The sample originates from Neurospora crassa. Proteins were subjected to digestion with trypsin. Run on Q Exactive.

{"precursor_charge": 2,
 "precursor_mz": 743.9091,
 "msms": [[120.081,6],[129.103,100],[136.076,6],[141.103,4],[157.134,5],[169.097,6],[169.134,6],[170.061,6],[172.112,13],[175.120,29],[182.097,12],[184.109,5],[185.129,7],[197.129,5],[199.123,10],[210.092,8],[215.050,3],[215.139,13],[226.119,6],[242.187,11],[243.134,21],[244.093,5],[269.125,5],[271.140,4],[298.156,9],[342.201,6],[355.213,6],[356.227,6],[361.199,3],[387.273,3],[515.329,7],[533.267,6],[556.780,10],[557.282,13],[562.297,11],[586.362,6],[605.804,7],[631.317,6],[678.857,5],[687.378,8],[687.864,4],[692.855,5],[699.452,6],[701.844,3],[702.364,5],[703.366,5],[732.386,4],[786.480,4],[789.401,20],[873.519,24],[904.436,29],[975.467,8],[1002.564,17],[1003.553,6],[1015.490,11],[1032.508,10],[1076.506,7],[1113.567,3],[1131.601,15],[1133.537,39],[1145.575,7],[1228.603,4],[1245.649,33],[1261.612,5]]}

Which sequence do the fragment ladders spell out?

The neutral mass calculated from the precursor m/z 743.9091 and charge 2+ is 1485.804 Da.

The y ions, taken from the C-terminus, build up from water plus a proton (19.018):
y1 175.120: +156.102 = R
y3 387.273: +212.153 = tentatively L/I + V, order unknown
y4 515.329: +128.056 = Q
y5 586.362: +71.033 = A
y6 699.452: +113.090 = L/I
y7 786.480: +87.028 = S
y8 873.519: +87.039 = S
y9 1002.564: +129.045 = E
y10 1131.601: +129.037 = E
y11 1245.649: +114.048 = N
From the last y ion to the intact peptide (MH+): 241.16 = tentatively K + L/I, or L/I + Q, order unknown

b ladder, starting at 1.007 for a proton, read from the N-terminus:
b2 242.187: +241.180 = tentatively K + L/I, order unknown
b3 356.227: +114.040 = N

Combined: <241.180>NEESSLAQ<212.153>R. These steps give only the mass of each gap. Each L may be isoleucine.

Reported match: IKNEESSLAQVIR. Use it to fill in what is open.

- IK: calculated 241.179, observed 241.180
- VI: calculated 212.152, observed 212.153
Whole peptide: calculated 1485.815 Da, measured 1485.804.

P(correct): 90%
Peaks accounted for: {"y1": 175.120, "b2": 242.187, "b3": 356.227, "y3": 387.273, "y4": 515.329, "y5": 586.362, "y12-17^2": 678.857, "y12^2": 687.378, "y6": 699.452, "y7": 786.480, "y8": 873.519, "y9": 1002.564, "y10": 1131.601, "y11-17": 1228.603, "y11": 1245.649}